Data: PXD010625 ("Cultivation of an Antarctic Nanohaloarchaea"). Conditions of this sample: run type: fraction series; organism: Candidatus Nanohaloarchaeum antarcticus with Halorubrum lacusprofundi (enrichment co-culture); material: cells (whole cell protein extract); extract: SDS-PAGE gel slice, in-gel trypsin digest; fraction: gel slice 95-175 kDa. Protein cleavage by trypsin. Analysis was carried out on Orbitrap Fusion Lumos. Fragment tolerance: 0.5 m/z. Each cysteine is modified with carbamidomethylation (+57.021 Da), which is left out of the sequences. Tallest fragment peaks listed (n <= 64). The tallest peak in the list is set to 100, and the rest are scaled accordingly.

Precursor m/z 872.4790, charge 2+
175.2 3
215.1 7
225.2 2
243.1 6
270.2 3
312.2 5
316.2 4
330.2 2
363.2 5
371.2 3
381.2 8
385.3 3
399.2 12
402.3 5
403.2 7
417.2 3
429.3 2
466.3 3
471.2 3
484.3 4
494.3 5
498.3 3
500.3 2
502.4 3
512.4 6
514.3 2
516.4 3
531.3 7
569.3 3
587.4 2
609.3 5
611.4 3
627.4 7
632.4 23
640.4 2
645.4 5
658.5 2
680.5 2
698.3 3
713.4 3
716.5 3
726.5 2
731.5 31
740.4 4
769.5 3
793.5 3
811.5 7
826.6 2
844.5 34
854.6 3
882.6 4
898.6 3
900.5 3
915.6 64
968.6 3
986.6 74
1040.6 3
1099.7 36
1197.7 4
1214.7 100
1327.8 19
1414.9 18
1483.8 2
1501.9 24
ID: ELSSIDLAALVTELNR, 99%
PTMs: none | Molecular formula: C75H130N20O27 | Calculated mass: 1742.9414 Da | Error: +1.2 ppm | Observed mass: 1742.943 Da
Peak annotations: y11+ = 1214.7, y9+ = 986.6, y8+ = 915.6, y10+ = 1099.7, y7+ = 844.5, y6+ = 731.5, y14+ = 1501.9, y5+ = 632.4, y12+ = 1327.8, y13+ = 1414.9, b4-H2O+ = 399.2, b6-H2O+ = 627.4, y4+ = 531.3, b8-H2O+ = 811.5, a2+ = 215.1, b5-H2O+ = 512.4, b2+ = 243.1, y3+ = 402.3, b3-H2O+ = 312.2, b6+ = 645.4, y11-NH3+ = 1197.7, b7-H2O+ = 740.4, b9-H2O+ = 882.6, b9+ = 900.5, y3-NH3+ = 385.3, y1+ = 175.2, b4+ = 417.2, y6-H2O+ = 713.4, y8-NH3+ = 898.6, y9-H2O+ = 968.6, a5+ = 502.4, y7-H2O+ = 826.6, b3+ = 330.2, b2-H2O+ = 225.2, y4-NH3+ = 514.3, y14-H2O+ = 1483.8